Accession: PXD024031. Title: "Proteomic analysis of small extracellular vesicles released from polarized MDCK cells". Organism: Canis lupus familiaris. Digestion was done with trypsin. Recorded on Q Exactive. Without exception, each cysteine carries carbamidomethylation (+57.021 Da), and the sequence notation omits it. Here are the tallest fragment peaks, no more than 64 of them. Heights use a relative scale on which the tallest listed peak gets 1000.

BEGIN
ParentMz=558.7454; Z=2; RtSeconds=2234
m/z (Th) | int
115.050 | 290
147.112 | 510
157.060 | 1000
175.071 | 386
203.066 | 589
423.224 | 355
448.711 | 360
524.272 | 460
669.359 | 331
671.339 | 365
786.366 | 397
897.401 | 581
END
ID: SDQDFTFEK (high)
Mods: none | Monoisotopic mass: 1115.4771 Da | Error: -0.8 ppm | Share of listed intensity explained: 71% | Bond coverage: 6 of 8 | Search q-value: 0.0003 | Protein match: N-acetylgalactosamine kinase (GALK2, A0A8C0MLJ8) | Taxon: Canis lupus | Precursor neutral mass: 1115.476 Da | Order taken from the database: S1-D2, F7-E8
Ions assigned:
mz,ion
147.112,y1
175.071,a2
203.066,b2
423.224,y3
448.711,y7-18^2
524.272,y4
671.339,y5
786.366,y6
897.401,y7-17